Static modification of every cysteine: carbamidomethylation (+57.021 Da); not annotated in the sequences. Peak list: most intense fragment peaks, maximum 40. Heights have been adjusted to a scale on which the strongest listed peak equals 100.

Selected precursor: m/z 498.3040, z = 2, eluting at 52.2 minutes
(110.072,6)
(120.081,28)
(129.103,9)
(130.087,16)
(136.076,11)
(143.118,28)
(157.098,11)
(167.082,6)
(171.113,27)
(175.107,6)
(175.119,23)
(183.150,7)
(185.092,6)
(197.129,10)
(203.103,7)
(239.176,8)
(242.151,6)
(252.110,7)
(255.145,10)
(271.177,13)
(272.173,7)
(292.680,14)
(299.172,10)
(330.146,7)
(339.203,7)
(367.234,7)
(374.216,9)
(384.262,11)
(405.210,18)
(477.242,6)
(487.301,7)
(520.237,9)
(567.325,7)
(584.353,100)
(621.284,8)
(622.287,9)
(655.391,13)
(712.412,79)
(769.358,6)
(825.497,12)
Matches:
1. GLLGAPIQAR (very high)
Modified residues: none
Formula: C44H78N14O12
Monoisotopic mass: 994.5924 Da
Error: +1.1 ppm
Protein match: Coiled-coil domain-containing protein 22 (CCDC22, O60826)
Residues: 261-270
Taxon: Homo sapiens
Explained peaks:
(110.072,6) n/a
(120.081,28) n/a
(129.103,9) n/a
(130.087,16) n/a
(136.076,11) n/a
(143.118,28) a2+
(157.098,11) n/a
(167.082,6) n/a
(171.113,27) b2+
(175.107,6) n/a
(175.119,23) y1+
(183.150,7) n/a
(185.092,6) n/a
(197.129,10) n/a
(203.103,7) n/a
(239.176,8) n/a
(242.151,6) internal IQ
(252.110,7) n/a
(255.145,10) n/a
(271.177,13) n/a
(272.173,7) n/a
(292.680,14) y5++
(299.172,10) n/a
(330.146,7) n/a
(339.203,7) internal PIQ
(367.234,7) n/a
(374.216,9) y3+
(384.262,11) n/a
(405.210,18) n/a
(477.242,6) n/a
(487.301,7) y4+
(520.237,9) n/a
(567.325,7) y5-NH3+
(584.353,100) y5+
(621.284,8) n/a
(622.287,9) n/a
(655.391,13) y6+
(712.412,79) y7+
(769.358,6) n/a
(825.497,12) y8+

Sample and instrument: Species of origin: Homo sapiens. Precursors were fragmented using HCD.